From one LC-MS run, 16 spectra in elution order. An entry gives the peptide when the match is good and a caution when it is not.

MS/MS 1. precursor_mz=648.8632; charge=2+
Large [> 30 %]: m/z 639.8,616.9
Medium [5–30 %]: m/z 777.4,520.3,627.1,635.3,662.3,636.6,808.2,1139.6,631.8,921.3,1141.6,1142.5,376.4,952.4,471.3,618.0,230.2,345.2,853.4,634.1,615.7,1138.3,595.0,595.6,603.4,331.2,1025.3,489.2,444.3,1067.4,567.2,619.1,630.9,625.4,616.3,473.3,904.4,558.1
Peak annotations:
m/z 376.4: y1 +K[TMT6plex]
m/z 520.3: y3 +GS
m/z 635.3: y4 +D
m/z 853.4: y5 +W[Dioxidation]
m/z 331.2: b1 +[TMT6plex]-T
m/z 444.3: b2 +I
m/z 662.3: b3 +W[Dioxidation]
m/z 777.4: b4 +D
m/z 921.3: b6 +GS
m/z 904.4: b6-NH3
m/z 639.8: p-H2O^2
Sequence: [TMT6plex]-TIW[Dioxidation]DGSK[TMT6plex]
Conf.: highly likely
Bonds covered: 5 of 6
Protein: Adenylyl cyclase-associated protein 2 (Cap2, Q9CYT6)

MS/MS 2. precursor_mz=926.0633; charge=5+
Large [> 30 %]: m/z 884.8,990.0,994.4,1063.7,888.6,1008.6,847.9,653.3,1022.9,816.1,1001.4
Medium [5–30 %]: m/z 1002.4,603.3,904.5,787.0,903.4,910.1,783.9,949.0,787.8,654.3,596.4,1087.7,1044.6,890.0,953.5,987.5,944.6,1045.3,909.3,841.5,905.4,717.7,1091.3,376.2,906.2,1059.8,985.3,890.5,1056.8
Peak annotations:
m/z 376.2: y1 +K[TMT6plex]
m/z 596.4: y3 +GY
m/z 653.3: y4 +G
m/z 903.4: y6 +SY
m/z 1091.3: y8 +TS
m/z 841.5: b5
m/z 847.9: b12^2
m/z 904.5: b13^2 +I
m/z 884.8: b21^3
m/z 1087.7: b26^3
m/z 654.3: y4 iso1
Sequence: [TMT6plex]-RPTEQQQ[Deamidated]PQPHHIPTSAPVYQQPQQQQM[Oxidation]TSSYGGYK[TMT6plex]
Conf.: less likely
Could also be: [TMT6plex]-RPTEQQQPQ[Deamidated]PHHIPTSAPVYQQPQQQQM[Oxidation]TSSYGGYK[TMT6plex] [less likely]; [TMT6plex]-RPTEQQ[Deamidated]QPQPHHIPTSAPVYQQPQQQQM[Oxidation]TSSYGGYK[TMT6plex] [less likely]; [TMT6plex]-RPTEQ[Deamidated]QQPQPHHIPTSAPVYQQPQQQQM[Oxidation]TSSYGGYK[TMT6plex] [less likely]
These differ only in where the modification sits.

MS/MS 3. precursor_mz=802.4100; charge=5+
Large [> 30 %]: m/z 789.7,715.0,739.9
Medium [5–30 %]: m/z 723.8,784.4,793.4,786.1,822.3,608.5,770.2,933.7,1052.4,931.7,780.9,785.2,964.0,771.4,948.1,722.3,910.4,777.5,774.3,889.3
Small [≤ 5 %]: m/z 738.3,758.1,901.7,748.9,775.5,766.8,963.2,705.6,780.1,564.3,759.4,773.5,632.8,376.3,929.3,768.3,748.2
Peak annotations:
m/z 376.3: y1 +K[TMT6plex]
m/z 564.3: y3 +ST
m/z 722.3: y5 +SA
m/z 1052.4: y8 +NTD
m/z 933.7: y13^2
m/z 931.7: y21^3
m/z 608.5: b10^2
m/z 738.3: b5-H2O
Sequence: [TMT6plex]-ERPGSTGEGDLVSLRENDM[Oxidation]K[TMT6plex]PPDNTDSASTK[TMT6plex] with an M+1 precursor
Conf.: more likely than not
Could also be: [TMT6plex]-ERPGSTGEGDLVSLRENDMK[TMT6plex]P[Oxidation]PDNTDSASTK[TMT6plex] with an M+1 precursor [less likely]; [TMT6plex]-ERP[Oxidation]GSTGEGDLVSLRENDMK[TMT6plex]PPDNTDSASTK[TMT6plex] with an M+1 precursor [less likely]
These differ only in where the modification sits.
Protein: G protein-regulated inducer of neurite outgrowth 1 (Gprin1, Q3UNH4)

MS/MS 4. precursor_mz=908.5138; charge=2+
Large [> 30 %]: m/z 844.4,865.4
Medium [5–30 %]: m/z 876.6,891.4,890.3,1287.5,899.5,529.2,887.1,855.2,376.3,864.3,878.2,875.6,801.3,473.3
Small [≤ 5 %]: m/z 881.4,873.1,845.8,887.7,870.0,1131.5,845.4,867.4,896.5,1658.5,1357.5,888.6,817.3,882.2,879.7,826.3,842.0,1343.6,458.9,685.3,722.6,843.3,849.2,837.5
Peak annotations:
m/z 376.3: y1 +K[TMT6plex]
m/z 473.3: y2 +P
m/z 1131.5: y9
m/z 1287.5: y11 +GV
m/z 529.2: b3 +[TMT6plex]-ALN[Deamidated]
m/z 685.3: b5 +GV
m/z 1343.6: b12
m/z 843.3: y6-NH3
m/z 899.5: p-H2O^2
Sequence: [TMT6plex]-ALN[Deamidated]GVSSPVSSNPK[TMT6plex]
Conf.: less likely

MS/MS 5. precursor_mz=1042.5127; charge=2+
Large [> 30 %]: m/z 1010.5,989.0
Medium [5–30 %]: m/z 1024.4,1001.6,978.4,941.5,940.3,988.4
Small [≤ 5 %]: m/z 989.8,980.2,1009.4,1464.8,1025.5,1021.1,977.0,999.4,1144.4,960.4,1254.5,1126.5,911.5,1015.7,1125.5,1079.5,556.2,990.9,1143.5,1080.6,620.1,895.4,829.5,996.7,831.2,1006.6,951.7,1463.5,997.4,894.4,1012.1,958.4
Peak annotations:
m/z 941.5: b7-NH3
m/z 1126.5: b9-NH3
Sequence: [TMT6plex]-DAGM[Oxidation]PIQGQPC[Carbamidomethyl]FC[Carbamidomethyl]K[TMT6plex] with an M+1 precursor
Conf.: more likely than not

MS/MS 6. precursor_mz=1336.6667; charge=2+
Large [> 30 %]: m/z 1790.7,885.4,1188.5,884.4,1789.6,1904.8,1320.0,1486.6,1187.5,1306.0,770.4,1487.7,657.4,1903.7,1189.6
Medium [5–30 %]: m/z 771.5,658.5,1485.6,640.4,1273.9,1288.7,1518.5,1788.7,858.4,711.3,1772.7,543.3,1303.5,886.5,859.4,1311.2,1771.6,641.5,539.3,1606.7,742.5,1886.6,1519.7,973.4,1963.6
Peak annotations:
m/z 539.3: y2 +YK[TMT6plex]
m/z 640.4: y3 +T
m/z 711.3: y4 +A
m/z 858.4: y5 +F
m/z 1187.5: y8 +SQN
m/z 1788.7: y14
m/z 543.3: b3 +[TMT6plex]-NAQ
m/z 657.4: b4 +N
m/z 770.4: b5 +I
m/z 884.4: b6 +N
m/z 1485.6: b12
m/z 742.5: a5
Sequence: [TMT6plex]-NAQNINPSSSQN[Deamidated]SQNFATYK[TMT6plex]
Conf.: about even
Could also be: [TMT6plex]-NAQNINPSSSQNSQN[Deamidated]FATYK[TMT6plex] [less likely]
These differ only in where the modification sits.

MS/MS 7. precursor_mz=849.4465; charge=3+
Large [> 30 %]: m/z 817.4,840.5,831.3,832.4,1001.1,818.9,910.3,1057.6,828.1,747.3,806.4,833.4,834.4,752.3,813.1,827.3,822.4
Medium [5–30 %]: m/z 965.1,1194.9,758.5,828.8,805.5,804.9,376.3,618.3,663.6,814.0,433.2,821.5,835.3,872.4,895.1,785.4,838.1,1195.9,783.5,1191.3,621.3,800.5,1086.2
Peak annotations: no assignments
Sequence: unidentified

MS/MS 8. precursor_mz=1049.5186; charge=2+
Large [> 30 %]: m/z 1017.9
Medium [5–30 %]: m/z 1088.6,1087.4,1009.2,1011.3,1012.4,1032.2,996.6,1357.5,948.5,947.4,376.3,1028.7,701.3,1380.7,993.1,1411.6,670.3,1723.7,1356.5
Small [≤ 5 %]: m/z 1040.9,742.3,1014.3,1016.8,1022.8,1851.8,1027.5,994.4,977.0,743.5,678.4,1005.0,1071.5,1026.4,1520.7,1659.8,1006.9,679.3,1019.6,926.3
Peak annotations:
m/z 376.3: y1 +K[TMT6plex]
m/z 1087.4: y8
m/z 1356.5: y11 +PGD
m/z 742.3: b3 +[TMT6plex]-W[Oxidation]M[Oxidation]Y
m/z 1011.3: b6 +PGD
m/z 994.4: b6-NH3
Sequence: [TMT6plex]-W[Oxidation]M[Oxidation]YPGDGPLQSNDK[TMT6plex]
Conf.: less likely

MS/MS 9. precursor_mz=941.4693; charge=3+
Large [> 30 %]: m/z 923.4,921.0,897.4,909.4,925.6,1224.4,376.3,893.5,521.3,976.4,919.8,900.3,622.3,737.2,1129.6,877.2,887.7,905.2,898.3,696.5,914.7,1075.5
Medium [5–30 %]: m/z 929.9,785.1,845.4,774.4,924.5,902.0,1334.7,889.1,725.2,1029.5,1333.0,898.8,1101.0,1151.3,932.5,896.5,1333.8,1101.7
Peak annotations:
m/z 376.3: y1 +K[TMT6plex]
m/z 622.3: y3 +FV
m/z 737.2: y4 +D
m/z 897.4: y5 +C[Carbamidomethyl]
m/z 696.5: y9^2
m/z 1151.3: y17^2
m/z 521.3: b2 +[TMT6plex]-QY
m/z 976.4: b6
m/z 1075.5: b7 +V
m/z 1101.0: b16^2
m/z 1224.4: b18^2 +FV
m/z 898.3: y5 iso1
Sequence: [TMT6plex]-QYPW[Oxidation]GVVQVENENHC[Carbamidomethyl]DFVK[TMT6plex]
Conf.: more likely than not
Could also be: [TMT6plex]-QYP[Oxidation]WGVVQVENENHC[Carbamidomethyl]DFVK[TMT6plex] [less likely]
These differ only in where the modification sits.

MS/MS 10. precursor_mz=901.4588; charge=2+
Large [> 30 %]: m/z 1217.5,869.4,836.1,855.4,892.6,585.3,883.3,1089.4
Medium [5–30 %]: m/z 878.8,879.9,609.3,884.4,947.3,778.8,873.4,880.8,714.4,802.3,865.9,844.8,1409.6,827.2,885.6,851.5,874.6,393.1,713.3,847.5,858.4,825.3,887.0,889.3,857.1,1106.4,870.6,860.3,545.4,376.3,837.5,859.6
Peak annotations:
m/z 585.3: y5
m/z 713.3: y6 +Q
m/z 947.3: y8 +PH
m/z 1409.6: y11 +PYW[Oxidation]
m/z 393.1: b1 +[TMT6plex]-Y
m/z 855.4: b4 +PYW[Oxidation]
m/z 1089.4: b6 +PH
m/z 545.4: b6^2
m/z 1217.5: b7 +Q
m/z 609.3: b7^2
m/z 714.4: b9^2 +PI
m/z 778.8: b10^2 +E
m/z 836.1: b11^2 +N
m/z 837.5: b4-H2O
m/z 892.6: p-H2O^2
Sequence: [TMT6plex]-YPYW[Oxidation]PHQPIENL
Conf.: more likely than not
Could also be: [TMT6plex]-YP[Oxidation]YWPHQPIENL [less likely]
These differ only in where the modification sits.

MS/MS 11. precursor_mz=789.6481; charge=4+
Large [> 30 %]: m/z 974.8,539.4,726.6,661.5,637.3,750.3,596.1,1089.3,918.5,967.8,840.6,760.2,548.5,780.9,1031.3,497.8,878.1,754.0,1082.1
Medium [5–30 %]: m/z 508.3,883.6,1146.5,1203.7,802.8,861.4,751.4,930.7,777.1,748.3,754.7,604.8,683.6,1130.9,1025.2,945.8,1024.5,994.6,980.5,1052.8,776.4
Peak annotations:
m/z 508.3: y3 +WFR
m/z 637.3: y4 +E
m/z 750.3: y5 +I
m/z 974.8: y15^2
m/z 1031.3: y16^2 +I
m/z 1146.5: y18^2 +ET
m/z 930.7: y23^3
m/z 497.8: b7^2
m/z 548.5: b8^2 +T
m/z 604.8: b9^2 +I
m/z 661.5: b10^2 +L
m/z 967.8: b15^2
m/z 1024.5: b16^2 +N
m/z 683.6: b16^3
m/z 1089.3: b17^2 +E
m/z 726.6: b17^3
m/z 760.2: b18^3 +T
m/z 1203.7: b19^2 +Q
m/z 802.8: b19^3
m/z 883.6: b21^3 +IE
m/z 945.8: b22^3 +W
m/z 840.6: b20^3 or y20^3
m/z 861.4: y13^2 or y6-NH3
m/z 994.6: b7 or b23^3
m/z 751.4: y5 iso1
Sequence: [TMT6plex]-HPN[Deamidated]GTQETILLNHTFNETQIEWFR
Conf.: highly likely
Could also be: [TMT6plex]-HPNGTQ[Deamidated]ETILLNHTFNETQIEWFR [less likely]
These differ only in where the modification sits.
Bonds covered: 14 of 23
Protein: Aconitate hydratase, mitochondrial (Aco2, Q99KI0)

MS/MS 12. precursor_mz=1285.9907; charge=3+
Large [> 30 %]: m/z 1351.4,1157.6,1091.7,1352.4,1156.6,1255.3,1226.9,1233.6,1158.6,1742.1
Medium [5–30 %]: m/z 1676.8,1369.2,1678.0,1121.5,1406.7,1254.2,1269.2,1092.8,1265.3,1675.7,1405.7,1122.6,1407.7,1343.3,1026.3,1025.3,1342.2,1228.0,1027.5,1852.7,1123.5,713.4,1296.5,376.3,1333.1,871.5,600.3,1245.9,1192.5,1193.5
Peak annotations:
m/z 376.3: y1 +K[TMT6plex]
m/z 1121.5: y8
m/z 1192.5: y9 +A
m/z 1405.7: y12 +GGV
m/z 1676.8: y15 +GVN[Deamidated]
m/z 600.3: b3 +[TMT6plex]-LEQ
m/z 713.4: b4 +L
m/z 871.5: b6 +SA
m/z 1156.6: b9 +GLD
m/z 1333.1: b25^2
m/z 1122.6: y8 iso1
m/z 1678.0: y15 iso1
Sequence: [TMT6plex]-LEQLSAGLDGPPRGC[Carbamidomethyl]GEVNGVN[Deamidated]GGVAPSVEAFDK[TMT6plex]
Conf.: less likely
Could also be: [TMT6plex]-LEQLSAGLDGPPRGC[Carbamidomethyl]GEVN[Deamidated]GVNGGVAPSVEAFDK[TMT6plex] [less likely]
These differ only in where the modification sits.

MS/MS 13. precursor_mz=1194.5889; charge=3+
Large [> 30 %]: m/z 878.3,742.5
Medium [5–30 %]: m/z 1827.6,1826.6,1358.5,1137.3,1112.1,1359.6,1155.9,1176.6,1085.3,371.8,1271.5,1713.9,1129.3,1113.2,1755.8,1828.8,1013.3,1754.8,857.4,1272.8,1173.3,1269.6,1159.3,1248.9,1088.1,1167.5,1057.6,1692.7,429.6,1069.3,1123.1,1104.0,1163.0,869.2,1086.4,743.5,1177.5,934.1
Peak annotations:
m/z 742.5: y4
m/z 371.8: y4^2
m/z 857.4: y5 +D
m/z 1269.6: y9
m/z 1754.8: y13
m/z 878.3: y13^2
m/z 1112.1: y17^2
m/z 1155.9: y18^2 +S
m/z 1085.3: b7
m/z 1271.5: b8 +W
m/z 1358.5: b9 +S
m/z 1826.6: b13
m/z 869.2: y13-H2O^2 or y13-NH3^2
m/z 1248.9: y19^2 or b19^2
m/z 743.5: y4 iso1
m/z 1086.4: b7 iso1
m/z 1359.6: b9 iso1
m/z 1755.8: y13 iso1
m/z 1827.6: b13 iso1
Sequence: [TMT6plex]-GMC[Carbamidomethyl]EQSYWSPLEEPPYQSPLDDPLRK[TMT6plex] with an M+1 precursor
Conf.: highly likely
Bonds covered: 7 of 25
Protein: Tetratricopeptide repeat protein 7B (Ttc7b, E9Q6P5)

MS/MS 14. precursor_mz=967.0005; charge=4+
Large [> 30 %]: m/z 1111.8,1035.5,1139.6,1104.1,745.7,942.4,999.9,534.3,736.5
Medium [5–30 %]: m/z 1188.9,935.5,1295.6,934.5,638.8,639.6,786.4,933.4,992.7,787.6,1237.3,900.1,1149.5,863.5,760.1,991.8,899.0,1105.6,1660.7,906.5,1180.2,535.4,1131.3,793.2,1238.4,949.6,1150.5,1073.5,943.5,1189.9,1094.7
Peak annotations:
m/z 534.3: y3 +GTK[TMT6plex]
m/z 638.8: y9^2
m/z 942.4: y15^2
m/z 999.9: y16^2 +D
m/z 1035.5: y17^2 +A
m/z 1104.1: y18^2 +H
m/z 1188.9: y20^2 +VA
m/z 786.4: b5
m/z 933.4: b6 +F
m/z 1149.5: b8 +SE
m/z 899.0: b14^2
m/z 934.5: b15^2 +A
m/z 1094.7: y18-H2O^2
m/z 736.5: y18^3 or b11-H2O^2
m/z 745.7: y11^2 or b11^2
m/z 535.4: y3 iso1
m/z 1150.5: b8 iso1
Sequence: [TMT6plex]-VEQAEFSELNLVAHADGTYAVDMQVLRN[Deamidated]GTK[TMT6plex]
Conf.: highly likely
Bonds covered: 10 of 30
Protein: Synapsin-2 (Syn2, Q64332)

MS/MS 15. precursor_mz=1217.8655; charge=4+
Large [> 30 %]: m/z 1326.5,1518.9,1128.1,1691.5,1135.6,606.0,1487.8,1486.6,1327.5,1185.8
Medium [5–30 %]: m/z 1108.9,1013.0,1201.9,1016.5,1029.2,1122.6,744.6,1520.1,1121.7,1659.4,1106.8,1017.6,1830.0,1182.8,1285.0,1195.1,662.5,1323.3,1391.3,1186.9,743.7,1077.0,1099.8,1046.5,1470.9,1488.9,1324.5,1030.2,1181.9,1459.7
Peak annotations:
m/z 1016.5: y7
m/z 1029.2: y16^2
m/z 1135.6: y18^2 +PD
m/z 1185.8: y19^2 +T
m/z 1326.5: y22^2 +PAL
m/z 606.0: b8^2
m/z 662.5: b9^2 +I
m/z 1486.6: b10 +Y
m/z 743.7: b10^2
m/z 1108.9: b17^2
m/z 1017.6: y7 iso1
m/z 1487.8: b10 iso1
Sequence: [TMT6plex]-RSDSYQEDIYPMTP[Oxidation]GTEPALTPDEWLGGINRDPVLMSLK[TMT6plex] with an M+2 precursor
Conf.: about even
Could also be: [TMT6plex]-RSDSYQEDIYPM[Oxidation]TPGTEPALTPDEWLGGINRDPVLMSLK[TMT6plex] with an M+2 precursor [less likely]
These differ only in where the modification sits.

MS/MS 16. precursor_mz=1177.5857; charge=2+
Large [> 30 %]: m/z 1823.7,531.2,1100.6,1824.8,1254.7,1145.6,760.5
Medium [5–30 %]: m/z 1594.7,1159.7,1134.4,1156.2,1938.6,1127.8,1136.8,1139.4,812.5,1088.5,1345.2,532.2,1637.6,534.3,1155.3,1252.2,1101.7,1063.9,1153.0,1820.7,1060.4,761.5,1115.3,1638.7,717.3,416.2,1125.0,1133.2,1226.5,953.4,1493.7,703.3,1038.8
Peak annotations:
m/z 534.3: y4
m/z 760.5: y6 +LL
m/z 1100.6: y9 +PQD
m/z 1493.7: y12 +MYV
m/z 1637.6: y14 +GS
m/z 1823.7: y16 +GE
m/z 1938.6: y17 +N[Deamidated]
m/z 416.2: b1 +[TMT6plex]-W
m/z 531.2: b2 +N[Deamidated]
m/z 717.3: b4 +GE
m/z 1155.3: b8
m/z 1254.7: b9 +V
m/z 1594.7: b12 +PQD
m/z 1820.7: b14 +LL
m/z 1226.5: a9
m/z 532.2: b2 iso1
m/z 761.5: y6 iso1
m/z 1101.7: y9 iso1
m/z 1638.7: y14 iso1
m/z 1824.8: y16 iso1
Sequence: [TMT6plex]-WN[Deamidated]GEGSMYVPQDLLPVYR
Conf.: highly likely
Bonds covered: 8 of 17
Protein: Pyridoxal kinase (Pdxk, Q8K183)

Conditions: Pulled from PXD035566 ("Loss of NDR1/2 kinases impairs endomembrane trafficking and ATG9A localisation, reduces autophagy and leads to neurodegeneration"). Sample organism: Mus musculus. Sample details: strain: C57BL/6J background; material: hippocampus; time: postnatal day 20; extract: total proteome (phospho-enrichment flow-through), high-pH reversed-phase fraction; tmt mix: 5 control and 5 Ndr1/2 double knockout hippocampi; fraction: high-pH fraction 4. Proteolysis: trypsin. Acquired on Orbitrap Eclipse with CID. Fragment m/z values are accurate only to about 0.5.